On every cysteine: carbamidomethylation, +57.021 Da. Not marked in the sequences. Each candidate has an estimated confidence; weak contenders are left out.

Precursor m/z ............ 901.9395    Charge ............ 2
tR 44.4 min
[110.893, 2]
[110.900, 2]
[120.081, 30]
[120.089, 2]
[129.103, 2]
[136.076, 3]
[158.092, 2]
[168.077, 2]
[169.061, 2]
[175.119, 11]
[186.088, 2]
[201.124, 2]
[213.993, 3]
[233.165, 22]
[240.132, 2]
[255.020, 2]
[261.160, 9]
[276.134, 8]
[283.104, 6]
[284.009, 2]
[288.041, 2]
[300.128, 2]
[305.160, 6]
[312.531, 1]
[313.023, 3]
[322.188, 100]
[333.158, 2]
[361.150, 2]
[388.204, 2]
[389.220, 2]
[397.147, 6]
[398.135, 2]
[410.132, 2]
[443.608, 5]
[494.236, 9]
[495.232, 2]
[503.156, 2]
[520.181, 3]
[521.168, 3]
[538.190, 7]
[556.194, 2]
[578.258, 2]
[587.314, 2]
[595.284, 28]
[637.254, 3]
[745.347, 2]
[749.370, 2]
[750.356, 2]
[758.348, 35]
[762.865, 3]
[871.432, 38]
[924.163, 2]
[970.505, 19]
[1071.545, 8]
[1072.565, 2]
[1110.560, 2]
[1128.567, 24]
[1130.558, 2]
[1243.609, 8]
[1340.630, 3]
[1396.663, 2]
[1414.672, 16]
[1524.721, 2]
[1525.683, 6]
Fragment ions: 175.119 = y1 | 322.188 = y2 | 494.236 = y4 | 595.284 = y5 | 758.348 = y6 | 871.432 = y7 | 970.505 = y8 | 1071.545 = y9 | 1128.567 = y10 | 1243.609 = y11 | 1414.672 = y13 | 261.160 = b2 | 389.220 = b3 | 158.092 = y1-NH3 | 305.160 = y2-NH3 | 578.258 = y5-NH3 | 1110.560 = y10-H2O | 1340.630 = y12-NH3 | 1396.663 = y13-H2O | 1524.721 = y14-H2O | 1525.683 = y14-NH3 | 762.865 = y14-H2O++ | 233.165 = a2 | 186.088 = int. QG | 201.124 = int. TV | 276.134 = int. FQ | 300.128 = int. QGN | 333.158 = int. FQG | 120.081 = immonium F | 136.076 = immonium Y
Assignment: LFQGNN[+0.9840]GTVLYTGDFR
Match confidence: 0.98
Close rivals: none found
Chemical formula: C81H119N21O26; Precursor mass error: +0.5 ppm; Explained intensity: 83%

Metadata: Sample species: Homo sapiens. Peptides were fragmented with HCD.